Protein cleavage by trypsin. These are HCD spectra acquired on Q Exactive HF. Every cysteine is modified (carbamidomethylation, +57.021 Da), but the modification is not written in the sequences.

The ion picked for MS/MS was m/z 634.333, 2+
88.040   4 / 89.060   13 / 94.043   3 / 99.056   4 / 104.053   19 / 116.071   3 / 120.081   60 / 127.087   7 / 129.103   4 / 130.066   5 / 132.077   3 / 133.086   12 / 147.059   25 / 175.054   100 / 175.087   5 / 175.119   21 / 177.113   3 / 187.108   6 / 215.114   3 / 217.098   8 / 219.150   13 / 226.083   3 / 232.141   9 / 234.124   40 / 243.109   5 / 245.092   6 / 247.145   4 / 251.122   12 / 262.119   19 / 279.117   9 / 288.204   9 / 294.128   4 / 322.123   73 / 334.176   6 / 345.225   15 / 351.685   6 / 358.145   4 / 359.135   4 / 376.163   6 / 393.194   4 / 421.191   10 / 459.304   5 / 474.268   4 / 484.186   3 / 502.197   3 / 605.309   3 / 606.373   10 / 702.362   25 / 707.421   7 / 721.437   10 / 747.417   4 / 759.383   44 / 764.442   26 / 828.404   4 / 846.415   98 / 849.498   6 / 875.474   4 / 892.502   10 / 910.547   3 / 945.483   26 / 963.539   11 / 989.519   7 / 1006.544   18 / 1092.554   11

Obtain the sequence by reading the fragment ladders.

A precursor at m/z 634.333 with charge 2+ means a neutral mass of 1266.651 Da.

y series, C-terminal residue first, counted from water plus a proton (19.018):
y1 175.119: +156.101 = R
y2 288.204: +113.085 = L/I
y3 459.304: +171.100 = K(+43.01)
y4 606.373: +147.069 = F
y5 707.421: +101.048 = T
y6 764.442: +57.021 = G
y7 892.502: +128.060 = Q
y8 1006.544: +114.042 = N
Delta mass, final y ion to intact peptide (MH+): 261.11 = a gap that could be F + N

b series, read from the N-terminus, beginning at a proton (1.007):
b2 262.119: +261.112 = a gap that could be F + N
b3 376.163: +114.044 = N

Result: <gap 261.112>NQGTFK(carb)LR, incomplete where a mass is shown. Leu and Ile weigh the same, so both are written L.

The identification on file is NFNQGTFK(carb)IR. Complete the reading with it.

Gap 261.112 -> NF (261.111)
Whole peptide: calculated 1266.647 Da, measured 1266.651.

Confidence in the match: fairly confident
Annotated peaks:
120.081	immonium F
175.119	y1
234.124	a2
245.092	b2-NH3
262.119	b2
288.204	y2
359.135	b3-NH3
376.163	b3
459.304	y3
606.373	y4
707.421	y5
747.417	y6-NH3
764.442	y6
875.474	y7-NH3
892.502	y7
989.519	y8-NH3
1006.544	y8